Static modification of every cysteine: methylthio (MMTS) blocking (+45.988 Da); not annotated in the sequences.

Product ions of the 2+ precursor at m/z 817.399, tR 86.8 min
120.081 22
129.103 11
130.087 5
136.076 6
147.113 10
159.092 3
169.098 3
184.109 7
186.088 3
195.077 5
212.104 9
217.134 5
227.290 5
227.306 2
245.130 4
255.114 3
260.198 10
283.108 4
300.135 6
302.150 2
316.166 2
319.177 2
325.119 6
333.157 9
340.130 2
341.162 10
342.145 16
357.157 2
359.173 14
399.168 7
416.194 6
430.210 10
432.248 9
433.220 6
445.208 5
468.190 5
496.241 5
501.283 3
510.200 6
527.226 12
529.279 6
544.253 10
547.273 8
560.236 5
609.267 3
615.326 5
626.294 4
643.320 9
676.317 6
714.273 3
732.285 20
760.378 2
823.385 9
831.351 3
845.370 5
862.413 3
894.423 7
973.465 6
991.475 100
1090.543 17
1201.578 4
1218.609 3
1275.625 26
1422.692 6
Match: NPFGQVPAFEDGDLK [0.99]
Chemical formula: C74H108N18O24
Cleavages seen: 13 of 14
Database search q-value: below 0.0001
Precursor neutral mass: 1632.783 Da
Stretches of unproven order: G12-D13
Peak labels: 120.08 imm(F); 129.10 y1-H2O; 130.09 y1-NH3; 147.11 y1; 169.10 int(PA); 184.11 a2; 186.09 int(GQ); 195.08 b2-NH3; 212.10 b2; 217.13 int(PF-CO); 245.13 int(PF); 260.20 y2; 302.15 int(PFG); 316.17 int(PAF); 333.16 int(FGQ); 341.16 b3-H2O; 342.15 b3-NH3; 359.17 b3; 399.17 b4-NH3; 416.19 b4; 430.21 int(PFGQ); 432.25 y4; 445.21 int(PAFE); 496.24 y9²⁺; 527.23 b5-NH3; 529.28 int(PFGQV); 544.25 b5; 547.27 y5; 560.24 int(PAFED); 615.33 a6; 626.29 b6-NH3; 643.32 b6; 676.32 y6; 760.38 y14²⁺; 823.39 y7; 894.42 y8; 973.47 y9-H2O; 991.48 y9; 1090.54 y10; 1201.58 y11-NH3; 1218.61 y11; 1275.63 y12; 1422.69 y13

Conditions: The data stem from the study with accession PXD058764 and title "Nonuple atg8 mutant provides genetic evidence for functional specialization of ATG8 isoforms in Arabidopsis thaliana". Sample source (organism): Arabidopsis thaliana. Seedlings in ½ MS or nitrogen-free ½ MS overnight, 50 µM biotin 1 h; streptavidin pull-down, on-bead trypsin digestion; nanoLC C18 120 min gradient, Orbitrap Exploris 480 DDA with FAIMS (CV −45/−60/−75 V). Conditions of this sample: strain: Col-0; material: seedlings, 7-day-old; extract: streptavidin pull-down of biotinylated proteins, on-bead trypsin digest. Digestion: trypsin. Acquisition: HCD on Orbitrap Exploris 480.